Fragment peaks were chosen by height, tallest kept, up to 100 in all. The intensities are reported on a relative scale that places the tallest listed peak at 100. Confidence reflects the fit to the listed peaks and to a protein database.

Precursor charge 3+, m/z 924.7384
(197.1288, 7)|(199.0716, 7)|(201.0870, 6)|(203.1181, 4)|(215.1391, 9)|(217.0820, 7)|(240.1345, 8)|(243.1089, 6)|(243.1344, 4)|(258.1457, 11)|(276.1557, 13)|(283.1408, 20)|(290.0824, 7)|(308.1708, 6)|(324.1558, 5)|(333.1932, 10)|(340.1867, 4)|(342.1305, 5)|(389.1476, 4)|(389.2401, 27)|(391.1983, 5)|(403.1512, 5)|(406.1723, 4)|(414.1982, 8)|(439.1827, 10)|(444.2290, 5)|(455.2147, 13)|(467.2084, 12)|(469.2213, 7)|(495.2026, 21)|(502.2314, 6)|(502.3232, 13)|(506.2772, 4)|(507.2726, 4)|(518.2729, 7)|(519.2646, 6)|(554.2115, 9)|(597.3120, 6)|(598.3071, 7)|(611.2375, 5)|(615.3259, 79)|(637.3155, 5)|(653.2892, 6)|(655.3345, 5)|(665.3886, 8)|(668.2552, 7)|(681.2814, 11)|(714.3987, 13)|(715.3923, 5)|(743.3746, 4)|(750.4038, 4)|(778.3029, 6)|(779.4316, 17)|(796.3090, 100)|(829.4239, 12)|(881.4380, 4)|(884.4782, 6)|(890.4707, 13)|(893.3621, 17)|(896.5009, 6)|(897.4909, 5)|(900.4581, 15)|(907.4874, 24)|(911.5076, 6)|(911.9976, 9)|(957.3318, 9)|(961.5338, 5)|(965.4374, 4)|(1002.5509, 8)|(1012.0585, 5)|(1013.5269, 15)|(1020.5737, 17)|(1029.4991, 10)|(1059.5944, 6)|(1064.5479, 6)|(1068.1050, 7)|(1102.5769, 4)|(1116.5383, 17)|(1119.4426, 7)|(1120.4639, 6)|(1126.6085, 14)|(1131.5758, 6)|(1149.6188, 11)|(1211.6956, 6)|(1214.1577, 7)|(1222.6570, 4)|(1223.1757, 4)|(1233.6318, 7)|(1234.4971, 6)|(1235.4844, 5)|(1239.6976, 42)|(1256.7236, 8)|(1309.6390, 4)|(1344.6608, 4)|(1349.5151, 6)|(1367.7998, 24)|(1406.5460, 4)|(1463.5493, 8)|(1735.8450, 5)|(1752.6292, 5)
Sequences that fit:
- C(+39.99)TLHWDPPEDDGGC(+57.02)EIQNYILEK (confidence 70%)
- other (confidence 30%)
Explained peaks: 796.3090 b6+, 389.2401 y3+, 907.4874 y7+, 495.2026 b4+, 779.4316 y6+, 893.3621 b7+, 1020.5737 y8+, 890.4707 y7-NH3+, 276.1557 y2+, 502.3232 y4+, 467.2084 a4+, 1149.6188 y9+, 681.2814 b5+, 258.1457 y2-H2O+, 439.1827 int DPPE, 333.1932 y5++, 554.2115 int PPEDD, 1002.5509 y8-H2O+, 1463.5493 b13+, 665.3886 y5+, 653.2892 a5+, 1349.5151 b11+, 778.3029 b6-H2O+, 1234.4971 b10+, 391.1983 int NYI, 1752.6292 b15+, 324.1558 int PPE, 342.1305 int PED, 655.3345 y10++, 406.1723 int QNY, 1406.5460 b12+, 1309.6390 y10+

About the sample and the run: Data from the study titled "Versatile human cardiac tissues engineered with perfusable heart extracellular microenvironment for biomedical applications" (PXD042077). Sample organism: Sus scrofa domesticus. Experimental condition: material: decellularized heart extracellular matrix hydrogel. Proteins were digested with trypsin. MS instrument: Q Exactive HF | fragmentation: HCD.